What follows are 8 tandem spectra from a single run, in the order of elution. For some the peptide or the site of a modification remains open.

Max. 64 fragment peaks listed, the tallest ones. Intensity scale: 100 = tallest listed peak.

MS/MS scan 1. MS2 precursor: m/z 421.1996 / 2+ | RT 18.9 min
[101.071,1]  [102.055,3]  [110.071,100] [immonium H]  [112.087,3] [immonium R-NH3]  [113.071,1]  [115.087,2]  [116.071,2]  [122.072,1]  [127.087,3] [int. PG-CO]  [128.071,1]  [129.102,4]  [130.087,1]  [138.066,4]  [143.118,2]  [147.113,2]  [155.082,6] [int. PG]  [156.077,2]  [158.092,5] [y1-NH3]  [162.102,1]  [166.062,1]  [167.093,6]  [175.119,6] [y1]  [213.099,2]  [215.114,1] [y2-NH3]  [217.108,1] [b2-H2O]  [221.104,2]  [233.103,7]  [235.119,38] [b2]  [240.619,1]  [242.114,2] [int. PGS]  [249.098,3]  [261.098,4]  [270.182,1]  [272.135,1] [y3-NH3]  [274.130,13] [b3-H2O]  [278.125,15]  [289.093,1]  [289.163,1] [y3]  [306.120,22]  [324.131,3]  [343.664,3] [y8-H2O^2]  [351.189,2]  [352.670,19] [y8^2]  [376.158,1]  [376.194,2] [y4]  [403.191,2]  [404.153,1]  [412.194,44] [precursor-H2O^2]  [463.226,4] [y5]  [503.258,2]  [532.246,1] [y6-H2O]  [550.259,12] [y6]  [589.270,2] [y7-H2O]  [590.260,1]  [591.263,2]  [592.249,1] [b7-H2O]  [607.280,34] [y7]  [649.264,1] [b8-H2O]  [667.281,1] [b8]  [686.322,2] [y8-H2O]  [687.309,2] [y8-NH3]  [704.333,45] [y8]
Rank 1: HPGSSSGGR, probability 0.99

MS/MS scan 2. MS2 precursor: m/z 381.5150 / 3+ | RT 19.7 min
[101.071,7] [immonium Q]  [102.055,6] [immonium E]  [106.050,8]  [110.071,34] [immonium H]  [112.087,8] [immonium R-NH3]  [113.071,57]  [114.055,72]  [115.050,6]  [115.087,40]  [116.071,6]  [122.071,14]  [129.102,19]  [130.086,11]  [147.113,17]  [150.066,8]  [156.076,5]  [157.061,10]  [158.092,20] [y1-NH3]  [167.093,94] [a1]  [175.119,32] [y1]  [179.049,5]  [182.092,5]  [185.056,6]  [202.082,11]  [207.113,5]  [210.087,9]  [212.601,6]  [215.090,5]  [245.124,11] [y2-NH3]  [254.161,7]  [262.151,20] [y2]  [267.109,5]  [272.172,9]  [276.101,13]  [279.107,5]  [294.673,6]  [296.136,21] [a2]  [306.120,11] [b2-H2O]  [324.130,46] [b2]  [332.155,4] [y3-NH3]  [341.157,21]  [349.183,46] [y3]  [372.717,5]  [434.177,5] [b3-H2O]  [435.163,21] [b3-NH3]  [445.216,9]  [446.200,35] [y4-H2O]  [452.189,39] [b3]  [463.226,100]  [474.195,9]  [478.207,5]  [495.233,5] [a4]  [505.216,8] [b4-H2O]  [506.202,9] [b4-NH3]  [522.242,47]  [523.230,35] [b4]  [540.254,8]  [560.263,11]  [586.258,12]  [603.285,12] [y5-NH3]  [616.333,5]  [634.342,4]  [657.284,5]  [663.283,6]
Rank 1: (+57.02)-HEQARDSSR, probability 0.75; or something else, probability 0.25

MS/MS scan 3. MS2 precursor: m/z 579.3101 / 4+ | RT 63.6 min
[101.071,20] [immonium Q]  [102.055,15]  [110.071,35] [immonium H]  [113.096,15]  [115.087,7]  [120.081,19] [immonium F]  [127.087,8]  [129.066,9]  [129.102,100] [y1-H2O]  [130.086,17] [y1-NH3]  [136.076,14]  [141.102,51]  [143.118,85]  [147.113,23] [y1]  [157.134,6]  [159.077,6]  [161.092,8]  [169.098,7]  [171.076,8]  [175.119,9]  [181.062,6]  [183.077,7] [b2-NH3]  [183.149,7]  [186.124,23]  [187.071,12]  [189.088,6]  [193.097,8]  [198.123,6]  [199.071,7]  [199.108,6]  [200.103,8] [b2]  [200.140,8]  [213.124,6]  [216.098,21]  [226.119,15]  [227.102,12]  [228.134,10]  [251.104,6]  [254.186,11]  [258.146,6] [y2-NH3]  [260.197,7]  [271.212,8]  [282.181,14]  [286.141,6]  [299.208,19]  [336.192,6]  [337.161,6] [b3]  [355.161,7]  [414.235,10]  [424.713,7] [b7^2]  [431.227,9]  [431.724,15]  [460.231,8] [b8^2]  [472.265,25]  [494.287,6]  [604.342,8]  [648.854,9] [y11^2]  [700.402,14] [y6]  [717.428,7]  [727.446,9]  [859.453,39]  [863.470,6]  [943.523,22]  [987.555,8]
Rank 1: AQHVFQHAVPQE(+57.02)GKPITNQK, probability 0.30; or AQHVFQHAVPQEGK(+57.02)PITNQK, probability 0.10; or something else, probability 0.60

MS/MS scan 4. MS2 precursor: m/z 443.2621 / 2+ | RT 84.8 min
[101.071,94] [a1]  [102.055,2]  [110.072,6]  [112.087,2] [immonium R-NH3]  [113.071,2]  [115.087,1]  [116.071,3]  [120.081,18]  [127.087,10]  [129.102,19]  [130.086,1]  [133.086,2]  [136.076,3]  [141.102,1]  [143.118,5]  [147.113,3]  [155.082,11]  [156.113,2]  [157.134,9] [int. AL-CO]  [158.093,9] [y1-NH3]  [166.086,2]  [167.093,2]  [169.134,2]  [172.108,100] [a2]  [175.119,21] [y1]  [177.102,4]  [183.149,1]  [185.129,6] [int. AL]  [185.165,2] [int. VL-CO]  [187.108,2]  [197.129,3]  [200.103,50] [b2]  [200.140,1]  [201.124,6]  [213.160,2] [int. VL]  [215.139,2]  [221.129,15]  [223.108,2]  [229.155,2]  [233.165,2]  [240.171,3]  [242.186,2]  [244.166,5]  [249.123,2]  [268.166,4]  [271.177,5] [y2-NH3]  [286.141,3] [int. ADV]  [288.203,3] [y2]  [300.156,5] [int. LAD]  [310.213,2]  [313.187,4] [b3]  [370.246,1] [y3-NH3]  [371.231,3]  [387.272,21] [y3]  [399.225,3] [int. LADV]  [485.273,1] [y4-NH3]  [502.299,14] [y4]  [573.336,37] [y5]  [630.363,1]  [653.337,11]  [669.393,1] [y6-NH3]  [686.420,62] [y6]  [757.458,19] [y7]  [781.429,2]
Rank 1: (+57.02)-AALADVLR, probability 0.85; or something else, probability 0.15

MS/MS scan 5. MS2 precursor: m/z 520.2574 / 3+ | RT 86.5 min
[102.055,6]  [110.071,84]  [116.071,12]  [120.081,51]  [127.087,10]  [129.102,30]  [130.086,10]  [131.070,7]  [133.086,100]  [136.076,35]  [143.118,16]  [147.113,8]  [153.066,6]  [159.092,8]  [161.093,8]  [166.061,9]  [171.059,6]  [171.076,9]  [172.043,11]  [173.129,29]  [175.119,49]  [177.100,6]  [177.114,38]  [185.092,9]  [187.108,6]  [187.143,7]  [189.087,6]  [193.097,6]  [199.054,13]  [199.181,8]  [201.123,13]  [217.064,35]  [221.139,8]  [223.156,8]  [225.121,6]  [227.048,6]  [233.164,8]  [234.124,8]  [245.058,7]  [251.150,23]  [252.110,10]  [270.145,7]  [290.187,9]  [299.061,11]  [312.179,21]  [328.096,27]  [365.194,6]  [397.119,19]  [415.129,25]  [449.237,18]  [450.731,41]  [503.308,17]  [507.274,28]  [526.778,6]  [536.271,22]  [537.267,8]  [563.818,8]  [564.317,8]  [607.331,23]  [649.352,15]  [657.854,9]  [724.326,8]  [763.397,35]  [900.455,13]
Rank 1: unassigned

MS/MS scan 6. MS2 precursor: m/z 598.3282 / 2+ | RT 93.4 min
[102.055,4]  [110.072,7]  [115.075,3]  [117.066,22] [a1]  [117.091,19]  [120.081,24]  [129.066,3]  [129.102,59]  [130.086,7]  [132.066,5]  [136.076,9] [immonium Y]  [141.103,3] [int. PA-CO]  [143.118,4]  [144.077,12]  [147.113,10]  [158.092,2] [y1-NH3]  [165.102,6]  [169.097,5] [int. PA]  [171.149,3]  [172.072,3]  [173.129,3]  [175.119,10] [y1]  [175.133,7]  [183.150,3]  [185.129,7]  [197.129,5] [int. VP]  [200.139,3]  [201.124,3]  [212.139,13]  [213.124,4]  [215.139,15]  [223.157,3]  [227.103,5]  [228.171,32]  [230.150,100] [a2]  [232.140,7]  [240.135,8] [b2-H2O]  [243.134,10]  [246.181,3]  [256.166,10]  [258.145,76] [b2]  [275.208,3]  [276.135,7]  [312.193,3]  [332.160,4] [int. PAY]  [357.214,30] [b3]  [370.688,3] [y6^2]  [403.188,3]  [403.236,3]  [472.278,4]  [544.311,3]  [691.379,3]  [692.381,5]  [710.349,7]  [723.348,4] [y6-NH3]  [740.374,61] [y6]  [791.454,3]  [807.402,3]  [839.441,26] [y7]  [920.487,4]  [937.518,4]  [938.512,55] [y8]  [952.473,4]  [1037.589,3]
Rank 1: (+57.02)-SLVVPAYAYR, probability 0.30; or something else, probability 0.70

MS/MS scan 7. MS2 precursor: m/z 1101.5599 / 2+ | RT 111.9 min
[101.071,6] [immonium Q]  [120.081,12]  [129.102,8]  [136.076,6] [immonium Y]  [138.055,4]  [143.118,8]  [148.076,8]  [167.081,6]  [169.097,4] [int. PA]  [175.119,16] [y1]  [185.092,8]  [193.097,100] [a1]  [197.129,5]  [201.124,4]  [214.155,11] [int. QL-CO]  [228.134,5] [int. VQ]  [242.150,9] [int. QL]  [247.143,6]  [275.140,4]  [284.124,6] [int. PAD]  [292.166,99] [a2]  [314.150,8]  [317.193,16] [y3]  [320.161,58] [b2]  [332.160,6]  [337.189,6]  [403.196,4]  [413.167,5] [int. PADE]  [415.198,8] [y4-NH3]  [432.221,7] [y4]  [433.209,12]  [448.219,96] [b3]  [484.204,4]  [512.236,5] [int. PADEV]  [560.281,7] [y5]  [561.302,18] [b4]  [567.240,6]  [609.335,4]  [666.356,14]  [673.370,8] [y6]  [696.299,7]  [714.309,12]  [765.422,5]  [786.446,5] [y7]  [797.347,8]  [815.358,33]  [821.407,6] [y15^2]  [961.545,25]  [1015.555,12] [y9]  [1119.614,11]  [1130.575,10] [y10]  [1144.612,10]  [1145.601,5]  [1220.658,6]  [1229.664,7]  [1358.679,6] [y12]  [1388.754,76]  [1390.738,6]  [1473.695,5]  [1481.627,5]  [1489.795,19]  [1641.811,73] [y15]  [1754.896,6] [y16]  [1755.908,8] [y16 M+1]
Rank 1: (+57.02)-YVQLPADEVDTQLLQDAAR, probability 0.75; or something else, probability 0.25

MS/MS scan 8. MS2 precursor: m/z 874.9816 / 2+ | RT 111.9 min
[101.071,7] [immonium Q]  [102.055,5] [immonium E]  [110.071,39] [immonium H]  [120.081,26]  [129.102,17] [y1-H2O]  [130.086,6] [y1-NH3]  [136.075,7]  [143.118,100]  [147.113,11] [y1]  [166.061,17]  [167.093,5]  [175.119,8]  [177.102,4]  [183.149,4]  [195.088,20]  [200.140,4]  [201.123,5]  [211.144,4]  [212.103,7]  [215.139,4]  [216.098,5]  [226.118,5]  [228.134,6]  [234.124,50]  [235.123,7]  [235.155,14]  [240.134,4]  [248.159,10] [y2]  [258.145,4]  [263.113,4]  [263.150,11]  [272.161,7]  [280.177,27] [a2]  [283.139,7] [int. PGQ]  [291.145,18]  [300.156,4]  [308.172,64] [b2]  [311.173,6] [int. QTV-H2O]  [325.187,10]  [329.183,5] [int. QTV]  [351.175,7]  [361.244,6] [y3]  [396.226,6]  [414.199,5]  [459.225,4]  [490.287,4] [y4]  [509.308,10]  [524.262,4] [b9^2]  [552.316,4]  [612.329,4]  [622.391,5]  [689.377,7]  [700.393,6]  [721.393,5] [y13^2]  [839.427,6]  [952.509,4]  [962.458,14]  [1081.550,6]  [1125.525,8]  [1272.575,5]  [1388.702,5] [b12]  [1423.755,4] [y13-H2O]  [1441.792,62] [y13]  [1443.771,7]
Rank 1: IH(+57.02)PGQTVQEVLELTK, probability 0.25; or (+57.02)-IHPGQTVQEVLELTK, probability 0.15; or something else, probability 0.60

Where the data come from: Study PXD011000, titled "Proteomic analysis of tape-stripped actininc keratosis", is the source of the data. The sample under study is from Homo sapiens. Experimental condition: material: skin stratum corneum (tape strip); clinical group: actinic keratosis lesion. Proteolysis: trypsin. Precursors were fragmented using HCD; instrument: Q Exactive.